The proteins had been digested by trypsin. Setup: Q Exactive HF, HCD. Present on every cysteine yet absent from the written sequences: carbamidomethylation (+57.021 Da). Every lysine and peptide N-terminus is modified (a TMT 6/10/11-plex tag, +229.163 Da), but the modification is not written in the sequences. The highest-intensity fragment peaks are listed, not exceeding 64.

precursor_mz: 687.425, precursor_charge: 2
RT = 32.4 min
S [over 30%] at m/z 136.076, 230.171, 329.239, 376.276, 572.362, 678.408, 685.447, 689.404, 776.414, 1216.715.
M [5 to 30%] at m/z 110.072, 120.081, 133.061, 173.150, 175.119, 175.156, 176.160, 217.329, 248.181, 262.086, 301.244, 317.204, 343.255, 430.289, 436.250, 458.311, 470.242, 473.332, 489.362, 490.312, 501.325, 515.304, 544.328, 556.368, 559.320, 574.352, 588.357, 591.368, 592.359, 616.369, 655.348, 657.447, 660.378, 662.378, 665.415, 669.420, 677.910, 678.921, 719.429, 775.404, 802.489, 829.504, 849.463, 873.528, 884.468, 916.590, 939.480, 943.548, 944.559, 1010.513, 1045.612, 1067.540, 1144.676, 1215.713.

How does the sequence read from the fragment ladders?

The precursor at m/z 687.425 with charge 2+ has a neutral mass of 1372.835 Da.

Reading from the C-terminal end, the y series starts at water plus a proton (19.018):
y1 376.276: +357.258 = K(+229.16)
y(n) 689.404: +313.128 = a gap, left open
y(n) 802.489: +113.085 = L/I
y(n) 873.528: +71.039 = A
y(n) 944.559: +71.031 = A
y(n) 1045.612: +101.053 = T
Interval from the last y ion to the full peptide (MH+): 328.23 = V with the terminal +229.16

Starting from a proton (1.007), the b series reads from the N-terminus:
b1 329.239: +328.232 = V with the terminal +229.16
b2 430.289: +101.050 = T
b3 501.325: +71.036 = A
b4 572.362: +71.037 = A
b5 685.447: +113.085 = L/I

These steps get as far as VTAAL[313.128 Da]K, leaving the gaps open. Leu and Ile weigh the same, so both are written L.

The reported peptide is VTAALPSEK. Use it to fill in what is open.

The gap of 313.128 is PSE, calculated 313.127.
Whole peptide: calculated 1372.833 Da, measured 1372.835.

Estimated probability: 99%
Fragment annotation:
* 376.276 = y1
* 689.404 = y4
* 802.489 = y5
* 873.528 = y6
* 944.559 = y7
* 1045.612 = y8
* 329.239 = b1
* 430.289 = b2
* 501.325 = b3
* 572.362 = b4
* 685.447 = b5
* 301.244 = a1
* 473.332 = a3
* 657.447 = a5
* 230.171 = cleaved tag